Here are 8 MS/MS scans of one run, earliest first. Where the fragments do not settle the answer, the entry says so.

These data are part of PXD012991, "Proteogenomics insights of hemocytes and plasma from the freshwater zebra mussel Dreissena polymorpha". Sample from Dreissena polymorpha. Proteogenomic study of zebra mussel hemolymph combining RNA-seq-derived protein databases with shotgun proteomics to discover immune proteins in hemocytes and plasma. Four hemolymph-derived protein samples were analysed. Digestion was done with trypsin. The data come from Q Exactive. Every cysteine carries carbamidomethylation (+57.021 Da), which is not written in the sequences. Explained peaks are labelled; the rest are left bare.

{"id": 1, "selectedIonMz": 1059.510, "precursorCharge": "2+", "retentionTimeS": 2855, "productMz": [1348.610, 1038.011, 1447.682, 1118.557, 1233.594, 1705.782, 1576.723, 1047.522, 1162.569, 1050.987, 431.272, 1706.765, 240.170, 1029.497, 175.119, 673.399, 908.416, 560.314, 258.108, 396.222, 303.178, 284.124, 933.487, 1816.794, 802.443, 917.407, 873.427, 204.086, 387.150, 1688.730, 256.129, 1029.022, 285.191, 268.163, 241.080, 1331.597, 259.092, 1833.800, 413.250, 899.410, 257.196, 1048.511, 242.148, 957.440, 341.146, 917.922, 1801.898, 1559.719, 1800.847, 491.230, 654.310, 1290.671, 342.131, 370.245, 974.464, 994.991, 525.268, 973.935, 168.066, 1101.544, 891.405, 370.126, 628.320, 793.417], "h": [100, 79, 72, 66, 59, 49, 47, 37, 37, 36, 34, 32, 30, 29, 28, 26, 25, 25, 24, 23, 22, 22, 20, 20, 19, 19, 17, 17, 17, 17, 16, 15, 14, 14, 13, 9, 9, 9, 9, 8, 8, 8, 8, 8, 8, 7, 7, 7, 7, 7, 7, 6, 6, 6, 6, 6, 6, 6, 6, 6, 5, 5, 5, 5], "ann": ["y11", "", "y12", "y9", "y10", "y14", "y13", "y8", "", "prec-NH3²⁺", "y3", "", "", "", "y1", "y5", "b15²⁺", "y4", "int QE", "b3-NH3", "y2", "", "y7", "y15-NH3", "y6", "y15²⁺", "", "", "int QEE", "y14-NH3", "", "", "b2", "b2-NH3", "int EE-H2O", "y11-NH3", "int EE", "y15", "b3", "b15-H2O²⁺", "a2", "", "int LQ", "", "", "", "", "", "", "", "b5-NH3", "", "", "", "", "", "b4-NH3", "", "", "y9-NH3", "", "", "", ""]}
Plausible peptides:
- [+43.0058]-KLQEEVDDANMELEKQR (0.50)
- K[+43.0058]LQEEVDDANMELEKQR (0.35)
These differ only in where the modification sits.

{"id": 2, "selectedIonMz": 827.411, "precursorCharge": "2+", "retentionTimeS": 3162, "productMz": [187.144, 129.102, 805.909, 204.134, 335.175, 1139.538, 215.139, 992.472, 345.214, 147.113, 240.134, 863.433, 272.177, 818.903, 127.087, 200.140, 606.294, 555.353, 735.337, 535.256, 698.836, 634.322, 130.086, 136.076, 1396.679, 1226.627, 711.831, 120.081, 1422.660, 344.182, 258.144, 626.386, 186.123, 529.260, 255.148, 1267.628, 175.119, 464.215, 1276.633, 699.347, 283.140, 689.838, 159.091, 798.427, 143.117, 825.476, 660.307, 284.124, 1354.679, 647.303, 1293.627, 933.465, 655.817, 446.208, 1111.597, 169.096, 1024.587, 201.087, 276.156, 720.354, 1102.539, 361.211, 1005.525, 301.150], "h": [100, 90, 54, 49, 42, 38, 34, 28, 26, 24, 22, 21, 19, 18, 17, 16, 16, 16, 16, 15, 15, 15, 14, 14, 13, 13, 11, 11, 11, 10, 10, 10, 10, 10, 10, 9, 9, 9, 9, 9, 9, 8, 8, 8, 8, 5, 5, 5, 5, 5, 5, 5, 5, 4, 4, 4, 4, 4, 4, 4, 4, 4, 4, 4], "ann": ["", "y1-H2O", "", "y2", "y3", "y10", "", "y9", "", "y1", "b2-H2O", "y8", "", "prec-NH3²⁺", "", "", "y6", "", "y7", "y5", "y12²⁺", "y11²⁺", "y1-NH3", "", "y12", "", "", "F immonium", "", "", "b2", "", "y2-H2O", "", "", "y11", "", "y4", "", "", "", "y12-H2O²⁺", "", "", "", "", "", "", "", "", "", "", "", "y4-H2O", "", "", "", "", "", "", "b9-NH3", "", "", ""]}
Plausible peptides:
- [+43.0058]-TIEKFEKEAAEMGK (0.50)
- TIEK[+43.0058]FEKEAAEMGK (0.35)
- other (0.15)
These differ only in where the modification sits.

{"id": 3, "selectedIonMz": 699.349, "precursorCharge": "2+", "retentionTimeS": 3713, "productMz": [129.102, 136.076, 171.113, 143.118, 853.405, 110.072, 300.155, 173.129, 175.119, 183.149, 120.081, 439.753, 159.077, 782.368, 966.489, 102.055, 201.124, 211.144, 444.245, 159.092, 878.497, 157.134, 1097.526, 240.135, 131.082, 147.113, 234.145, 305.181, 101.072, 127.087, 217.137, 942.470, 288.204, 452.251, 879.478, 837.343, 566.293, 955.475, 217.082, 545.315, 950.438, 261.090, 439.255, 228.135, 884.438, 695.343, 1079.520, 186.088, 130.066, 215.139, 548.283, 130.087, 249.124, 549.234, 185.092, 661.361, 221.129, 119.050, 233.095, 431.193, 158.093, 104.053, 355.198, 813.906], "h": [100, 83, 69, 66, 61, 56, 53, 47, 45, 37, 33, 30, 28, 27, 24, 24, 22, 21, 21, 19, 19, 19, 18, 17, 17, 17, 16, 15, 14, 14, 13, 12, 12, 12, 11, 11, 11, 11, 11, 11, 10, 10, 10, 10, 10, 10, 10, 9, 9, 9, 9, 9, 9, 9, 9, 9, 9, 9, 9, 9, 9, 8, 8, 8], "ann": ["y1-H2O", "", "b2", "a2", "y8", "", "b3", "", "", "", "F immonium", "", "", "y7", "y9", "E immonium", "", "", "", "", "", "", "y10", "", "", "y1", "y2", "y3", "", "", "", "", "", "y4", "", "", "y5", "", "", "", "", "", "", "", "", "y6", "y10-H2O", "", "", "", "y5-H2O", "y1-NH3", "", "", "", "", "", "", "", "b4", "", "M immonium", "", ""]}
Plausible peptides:
- GLEMIASENFASK with an M+1 precursor (0.99)
Mods: none
Elemental formula: C60H97N15O21S
Explained intensity: 44%
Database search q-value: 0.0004

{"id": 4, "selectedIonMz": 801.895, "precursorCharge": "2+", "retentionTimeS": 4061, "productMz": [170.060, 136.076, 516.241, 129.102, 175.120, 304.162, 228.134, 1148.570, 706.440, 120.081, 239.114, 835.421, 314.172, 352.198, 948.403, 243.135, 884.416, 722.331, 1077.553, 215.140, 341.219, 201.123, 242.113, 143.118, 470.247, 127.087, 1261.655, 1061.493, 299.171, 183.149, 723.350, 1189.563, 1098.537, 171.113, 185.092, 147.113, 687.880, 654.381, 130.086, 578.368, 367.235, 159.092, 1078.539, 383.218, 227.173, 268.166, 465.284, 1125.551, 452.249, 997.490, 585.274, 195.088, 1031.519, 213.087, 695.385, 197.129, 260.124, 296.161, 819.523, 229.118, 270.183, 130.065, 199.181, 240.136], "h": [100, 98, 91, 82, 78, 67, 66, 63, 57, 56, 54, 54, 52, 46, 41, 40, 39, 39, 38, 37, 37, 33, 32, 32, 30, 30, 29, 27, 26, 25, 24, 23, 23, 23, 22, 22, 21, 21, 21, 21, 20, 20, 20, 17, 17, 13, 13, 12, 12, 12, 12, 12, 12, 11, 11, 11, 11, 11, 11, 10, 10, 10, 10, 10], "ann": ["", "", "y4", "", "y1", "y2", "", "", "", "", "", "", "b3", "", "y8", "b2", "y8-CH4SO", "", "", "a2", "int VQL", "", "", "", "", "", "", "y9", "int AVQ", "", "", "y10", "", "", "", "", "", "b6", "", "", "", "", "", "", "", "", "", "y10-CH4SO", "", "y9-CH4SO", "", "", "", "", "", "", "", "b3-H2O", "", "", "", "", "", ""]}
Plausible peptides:
- ELAVQLGM[+15.9949]LDPDER with an M+1 precursor (0.99)
Mods: oxidation on M8
Elemental formula: C67H112N18O25S
Explained intensity: 30%
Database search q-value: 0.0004

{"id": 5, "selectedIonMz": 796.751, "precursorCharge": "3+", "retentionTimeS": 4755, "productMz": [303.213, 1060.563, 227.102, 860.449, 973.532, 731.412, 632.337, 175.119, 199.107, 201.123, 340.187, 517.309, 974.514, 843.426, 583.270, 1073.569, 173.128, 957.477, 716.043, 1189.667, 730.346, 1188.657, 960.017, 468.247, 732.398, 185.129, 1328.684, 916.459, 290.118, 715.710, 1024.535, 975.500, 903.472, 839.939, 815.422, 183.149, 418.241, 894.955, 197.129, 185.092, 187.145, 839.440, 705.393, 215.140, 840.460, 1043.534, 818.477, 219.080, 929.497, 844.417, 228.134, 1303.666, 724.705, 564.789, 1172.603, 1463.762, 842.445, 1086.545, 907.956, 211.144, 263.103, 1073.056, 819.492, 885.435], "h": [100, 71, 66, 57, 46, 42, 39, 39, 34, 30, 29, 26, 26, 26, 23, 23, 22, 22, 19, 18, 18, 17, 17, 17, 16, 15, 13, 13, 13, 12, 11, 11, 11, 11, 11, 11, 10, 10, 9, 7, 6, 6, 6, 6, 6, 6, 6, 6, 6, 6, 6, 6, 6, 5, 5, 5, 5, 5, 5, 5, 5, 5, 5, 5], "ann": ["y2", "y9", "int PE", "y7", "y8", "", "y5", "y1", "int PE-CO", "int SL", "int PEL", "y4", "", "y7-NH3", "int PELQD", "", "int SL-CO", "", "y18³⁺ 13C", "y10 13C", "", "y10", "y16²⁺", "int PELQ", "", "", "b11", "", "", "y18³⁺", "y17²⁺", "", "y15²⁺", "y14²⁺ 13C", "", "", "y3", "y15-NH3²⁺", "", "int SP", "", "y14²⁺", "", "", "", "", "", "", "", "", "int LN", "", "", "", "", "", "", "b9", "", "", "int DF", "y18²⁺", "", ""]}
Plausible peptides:
- [+43.0058]-LSPELQDFLNKSLEVDVDKR (0.65)
- other (0.35)

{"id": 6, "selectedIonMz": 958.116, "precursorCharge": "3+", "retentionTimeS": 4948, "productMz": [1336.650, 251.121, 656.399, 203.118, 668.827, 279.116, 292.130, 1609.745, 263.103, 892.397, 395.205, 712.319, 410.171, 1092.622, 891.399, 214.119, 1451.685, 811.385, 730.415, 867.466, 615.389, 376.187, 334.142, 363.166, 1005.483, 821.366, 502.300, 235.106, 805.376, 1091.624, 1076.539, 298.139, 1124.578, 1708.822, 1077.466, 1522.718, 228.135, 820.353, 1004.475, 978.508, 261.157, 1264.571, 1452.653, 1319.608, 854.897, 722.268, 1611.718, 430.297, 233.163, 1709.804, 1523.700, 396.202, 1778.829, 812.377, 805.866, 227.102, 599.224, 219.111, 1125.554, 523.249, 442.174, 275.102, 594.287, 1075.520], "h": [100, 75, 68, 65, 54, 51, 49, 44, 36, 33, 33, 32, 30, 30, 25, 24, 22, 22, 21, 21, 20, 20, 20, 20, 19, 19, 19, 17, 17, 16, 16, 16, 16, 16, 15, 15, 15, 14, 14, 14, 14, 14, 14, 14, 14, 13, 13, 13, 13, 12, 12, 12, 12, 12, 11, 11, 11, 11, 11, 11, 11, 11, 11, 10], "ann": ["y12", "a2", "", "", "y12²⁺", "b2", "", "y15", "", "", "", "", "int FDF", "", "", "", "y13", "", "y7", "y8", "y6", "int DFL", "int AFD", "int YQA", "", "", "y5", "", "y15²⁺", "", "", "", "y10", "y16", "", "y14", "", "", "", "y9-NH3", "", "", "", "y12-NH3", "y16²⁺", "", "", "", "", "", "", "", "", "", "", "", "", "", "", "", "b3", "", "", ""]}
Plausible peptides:
- FMYQAFDFLVSADPDEQHDLGANLK with an M+1 precursor (0.98)
Mods: none
Elemental formula: C130H187N31O41S
Explained intensity: 43%
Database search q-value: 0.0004

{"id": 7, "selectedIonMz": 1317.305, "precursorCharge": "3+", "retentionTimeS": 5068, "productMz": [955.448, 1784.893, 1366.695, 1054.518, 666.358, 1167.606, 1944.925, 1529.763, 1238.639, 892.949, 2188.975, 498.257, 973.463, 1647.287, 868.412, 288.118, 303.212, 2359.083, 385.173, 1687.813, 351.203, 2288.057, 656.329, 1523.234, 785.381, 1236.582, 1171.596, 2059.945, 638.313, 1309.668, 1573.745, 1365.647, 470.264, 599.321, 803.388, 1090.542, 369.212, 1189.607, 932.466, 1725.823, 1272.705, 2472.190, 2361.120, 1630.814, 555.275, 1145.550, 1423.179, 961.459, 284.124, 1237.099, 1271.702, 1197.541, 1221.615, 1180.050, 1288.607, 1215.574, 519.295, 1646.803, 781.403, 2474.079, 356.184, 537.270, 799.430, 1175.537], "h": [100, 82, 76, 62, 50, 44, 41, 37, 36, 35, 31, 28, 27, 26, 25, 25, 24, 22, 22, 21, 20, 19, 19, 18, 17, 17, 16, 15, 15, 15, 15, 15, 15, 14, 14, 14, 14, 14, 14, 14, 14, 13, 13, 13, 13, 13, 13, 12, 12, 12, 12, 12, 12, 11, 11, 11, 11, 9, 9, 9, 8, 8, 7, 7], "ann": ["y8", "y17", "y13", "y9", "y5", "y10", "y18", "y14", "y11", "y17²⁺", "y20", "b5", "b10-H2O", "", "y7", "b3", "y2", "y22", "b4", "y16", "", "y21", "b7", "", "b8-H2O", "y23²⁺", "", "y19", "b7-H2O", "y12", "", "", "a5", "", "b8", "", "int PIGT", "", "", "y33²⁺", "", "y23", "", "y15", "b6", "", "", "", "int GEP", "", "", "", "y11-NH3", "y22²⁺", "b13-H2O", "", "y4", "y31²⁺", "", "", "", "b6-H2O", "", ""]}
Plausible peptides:
- TGEPIGTFTSLDSAVLAVEDCPGTYGAALVSSDFSEKR with an M+2 precursor (0.99)
Mods: only the fixed ones
Elemental formula: C171H267N43O62S
Explained intensity: 77%
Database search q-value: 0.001

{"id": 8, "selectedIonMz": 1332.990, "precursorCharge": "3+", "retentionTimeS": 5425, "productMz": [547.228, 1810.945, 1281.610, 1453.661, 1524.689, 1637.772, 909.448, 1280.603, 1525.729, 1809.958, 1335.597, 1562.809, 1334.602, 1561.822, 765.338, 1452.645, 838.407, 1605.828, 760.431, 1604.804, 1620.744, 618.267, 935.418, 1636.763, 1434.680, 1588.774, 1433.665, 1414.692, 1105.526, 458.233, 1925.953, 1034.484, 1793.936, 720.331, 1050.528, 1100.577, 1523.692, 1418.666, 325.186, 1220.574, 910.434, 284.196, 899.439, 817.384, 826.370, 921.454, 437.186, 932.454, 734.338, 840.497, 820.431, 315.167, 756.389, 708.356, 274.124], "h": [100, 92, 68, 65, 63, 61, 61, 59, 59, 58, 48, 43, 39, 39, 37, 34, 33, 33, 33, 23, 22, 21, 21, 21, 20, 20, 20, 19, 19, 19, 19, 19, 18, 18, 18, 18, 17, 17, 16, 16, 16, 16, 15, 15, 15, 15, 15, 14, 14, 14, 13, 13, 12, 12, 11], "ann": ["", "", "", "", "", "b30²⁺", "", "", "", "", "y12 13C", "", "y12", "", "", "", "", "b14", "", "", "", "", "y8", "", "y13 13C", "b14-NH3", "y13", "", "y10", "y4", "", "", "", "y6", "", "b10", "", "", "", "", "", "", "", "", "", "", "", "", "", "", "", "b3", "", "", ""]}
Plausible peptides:
- AKDPVTEIVFDQVYEGLIEEVDAVDNGISQFDGEPR with an M+3 precursor (0.85)
- other (0.15)
Mods: none
Elemental formula: C176H269N43O63
Explained intensity: 21%
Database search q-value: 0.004